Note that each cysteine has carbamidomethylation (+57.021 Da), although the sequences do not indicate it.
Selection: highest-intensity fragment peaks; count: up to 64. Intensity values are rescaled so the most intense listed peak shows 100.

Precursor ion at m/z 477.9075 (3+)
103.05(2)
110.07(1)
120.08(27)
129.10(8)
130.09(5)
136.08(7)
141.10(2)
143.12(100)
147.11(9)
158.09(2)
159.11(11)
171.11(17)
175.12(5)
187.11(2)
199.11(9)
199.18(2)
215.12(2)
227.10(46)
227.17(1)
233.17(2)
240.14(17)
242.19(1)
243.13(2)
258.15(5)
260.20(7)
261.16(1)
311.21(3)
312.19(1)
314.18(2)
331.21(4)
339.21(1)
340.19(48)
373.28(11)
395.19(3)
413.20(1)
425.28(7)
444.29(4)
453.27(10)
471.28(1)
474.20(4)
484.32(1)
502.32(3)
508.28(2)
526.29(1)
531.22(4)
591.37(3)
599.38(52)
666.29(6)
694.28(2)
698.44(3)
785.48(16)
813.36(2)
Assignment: RDSDGYFFIVGR, probability 90%
Elemental formula: C65H94N18O19; Theoretical neutral mass: 1430.6943 Da; Precursor mass error: +4.5 ppm; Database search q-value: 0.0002; Protein: AMP-dependent synthetase/ligase domain-containing protein (HMPREF9195_01457, A0AA87NRE3); Measured neutral mass: 1430.701 Da
Explained peaks:
ion	m/z
immonium F	120.08
immonium Y	136.08
y1-NH3	158.09
y1	175.12
y2-NH3	215.12
y3-NH3	314.18
y3	331.21
y4	444.29
b4	474.20
b5	531.22
y5	591.37
a6	666.29
b6	694.28
Likely interfering peptide: GISVPELLK (2+), giving y1 147.11, b2 171.11, b3 258.15, y2 260.20, y3 373.28, y4 502.32, y5 599.38, y6 698.44, y7 785.48

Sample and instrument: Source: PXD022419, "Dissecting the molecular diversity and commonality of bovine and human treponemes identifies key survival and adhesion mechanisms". Experimental condition: material: cell pellet. Proteins were digested with trypsin. Spectra from Q Exactive.